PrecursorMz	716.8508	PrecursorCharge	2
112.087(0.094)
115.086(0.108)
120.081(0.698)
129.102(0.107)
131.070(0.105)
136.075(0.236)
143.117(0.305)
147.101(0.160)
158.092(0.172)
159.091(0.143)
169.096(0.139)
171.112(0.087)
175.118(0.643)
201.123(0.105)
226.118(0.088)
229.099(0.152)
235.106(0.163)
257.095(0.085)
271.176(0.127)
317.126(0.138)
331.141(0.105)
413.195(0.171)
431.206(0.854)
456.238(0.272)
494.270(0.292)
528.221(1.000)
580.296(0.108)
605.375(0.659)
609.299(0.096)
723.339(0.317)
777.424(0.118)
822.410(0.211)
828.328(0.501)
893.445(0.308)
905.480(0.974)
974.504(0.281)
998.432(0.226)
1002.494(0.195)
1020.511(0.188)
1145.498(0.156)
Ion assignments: {"y1 +R": 175.118, "y5": 605.375, "y7 +GD": 777.424, "y9 +GA": 905.480, "y10 +D": 1020.511, "b2 +C[+39.9949]L": 257.095, "b3 +R": 413.195, "b4 +D": 528.221, "b8": 828.328, "b10 +VA": 998.432, "b11 +F": 1145.498, "y1-NH3": 158.092, "y2-NH3": 271.176, "y10-H2O": 1002.494, "y11-NH3 2+": 580.296, "a2": 229.099, "int(VA-CO)": 143.117, "int(VA)": 171.112, "immonium R-NH3": 112.087, "immonium F": 120.081}
Best hit: C[+39.9949]LRDGAGDVAFIR (0.75)
Measured neutral mass: 1431.687 Da

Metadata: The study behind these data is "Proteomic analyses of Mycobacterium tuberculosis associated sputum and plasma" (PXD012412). Species in the dataset: Mycobacterium tuberculosis and Homo sapiens. Sample details: extract: FASP tryptic digest. Digestion was done with trypsin. Data were collected with HCD fragmentation on Q Exactive.